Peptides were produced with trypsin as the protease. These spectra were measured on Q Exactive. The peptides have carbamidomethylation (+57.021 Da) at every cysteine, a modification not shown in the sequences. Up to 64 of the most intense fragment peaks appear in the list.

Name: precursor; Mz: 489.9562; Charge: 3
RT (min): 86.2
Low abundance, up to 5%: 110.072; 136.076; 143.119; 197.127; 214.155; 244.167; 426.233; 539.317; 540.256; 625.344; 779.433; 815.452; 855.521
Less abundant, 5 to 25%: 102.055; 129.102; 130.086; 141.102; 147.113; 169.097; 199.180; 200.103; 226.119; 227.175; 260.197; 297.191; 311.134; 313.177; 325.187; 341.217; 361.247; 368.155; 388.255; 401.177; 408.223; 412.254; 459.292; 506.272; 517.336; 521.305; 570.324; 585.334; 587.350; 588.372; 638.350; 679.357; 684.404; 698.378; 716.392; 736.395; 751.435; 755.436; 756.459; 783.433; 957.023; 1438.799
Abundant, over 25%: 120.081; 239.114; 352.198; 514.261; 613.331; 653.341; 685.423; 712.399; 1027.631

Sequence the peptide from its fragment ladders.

Neutral mass 1466.847 Da (precursor m/z 489.9562, 3+).

The y-ion series, read from the C-terminus, with a start of 19.018 (water plus a proton):
y1 147.113: +128.095 = K
y2 260.197: +113.084 = L/I
y3 361.247: +101.050 = T
y(n) 517.336: +156.089 = a gap that may be R, or G + V (this step gives no order)
y(n) 588.372: +71.036 = A
y(n) 685.423: +97.051 = P
y(n) 756.459: +71.036 = A
y(n) 855.521: +99.062 = V
Remainder from the last y ion to MH+: 612.33 = unidentified residues

We read the b series from the N-terminus, starting from a proton (1.007):
b(n) 401.177: +400.170 = unidentified residues
b(n) 514.261: +113.084 = L/I
b(n) 613.331: +99.070 = V
b(n) 712.399: +99.068 = V
b(n) 783.433: +71.034 = A

So far the sequence reads [400.170]LVVAPA[156.089]TLK, with masses in place of the unread parts. I and L are not distinguished.

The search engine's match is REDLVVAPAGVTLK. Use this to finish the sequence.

400.170: RED, 400.171 by calculation
156.089: GV, 156.090 by calculation
Total: 1466.846 Da calculated, 1466.847 Da from the precursor.

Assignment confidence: 99%
What each peak is: imm. E = 102.055, y1-H2O = 129.102, y1-NH3 = 130.086, int AP-CO = 141.102, y1 = 147.113, int AP = 169.097, int PAG = 226.119, y2 = 260.197, int PAGV = 325.187, y3 = 361.247, b3 = 401.177, int PAGVT = 426.233, b4 = 514.261, y5 = 517.336, int PAGVTL = 539.317, a5 = 585.334, y6 = 588.372, b5 = 613.331, a6 = 684.404, y7 = 685.423, b6 = 712.399, a7 = 755.436, y8 = 756.459, b7 = 783.433, y9 = 855.521
Probable second peptide in the scan: THLPGFVEQAGALK, charge 3, m/z 489.94; its peaks: b2 = 239.114, b3 = 352.198, y4 = 388.255, y5 = 459.292, b5 = 506.272, y6 = 587.350, b6 = 653.341, y7 = 716.392